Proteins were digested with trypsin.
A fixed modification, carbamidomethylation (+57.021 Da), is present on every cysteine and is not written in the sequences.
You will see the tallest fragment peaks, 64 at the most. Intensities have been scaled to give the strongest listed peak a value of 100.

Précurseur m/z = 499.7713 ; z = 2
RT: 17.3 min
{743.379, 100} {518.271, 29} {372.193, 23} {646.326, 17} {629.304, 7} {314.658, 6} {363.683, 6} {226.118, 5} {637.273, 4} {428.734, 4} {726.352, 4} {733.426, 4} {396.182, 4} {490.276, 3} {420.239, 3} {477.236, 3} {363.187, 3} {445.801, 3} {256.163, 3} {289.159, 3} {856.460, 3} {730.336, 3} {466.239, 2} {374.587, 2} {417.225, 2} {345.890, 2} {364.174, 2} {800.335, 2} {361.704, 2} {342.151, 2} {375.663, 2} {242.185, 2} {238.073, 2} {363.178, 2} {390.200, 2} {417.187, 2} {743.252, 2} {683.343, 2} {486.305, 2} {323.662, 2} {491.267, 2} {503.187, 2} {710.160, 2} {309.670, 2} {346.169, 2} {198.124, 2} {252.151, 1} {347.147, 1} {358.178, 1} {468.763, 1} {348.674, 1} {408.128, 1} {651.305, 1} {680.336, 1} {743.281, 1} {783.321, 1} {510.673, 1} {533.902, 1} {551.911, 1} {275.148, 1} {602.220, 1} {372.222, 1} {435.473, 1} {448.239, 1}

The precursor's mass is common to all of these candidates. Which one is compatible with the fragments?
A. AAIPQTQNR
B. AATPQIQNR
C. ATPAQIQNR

Answer: A

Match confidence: very high, 99%
Fragment ions:
- y6, 743.38
- y4, 518.27
- y6^2, 372.19
- y5, 646.33
- y5-17, 629.30
- y5-18^2, 314.66
- y6-17^2, 363.68
- internal PQ, 226.12
- y7^2, 428.73
- y6-17, 726.35
- y6-18^2, 363.19
- b3, 256.16
- y2, 289.16
- y7, 856.46
- y3, 417.23
- y5^2, 323.66
- p-17^2, 491.27
- internal PQ-28, 198.12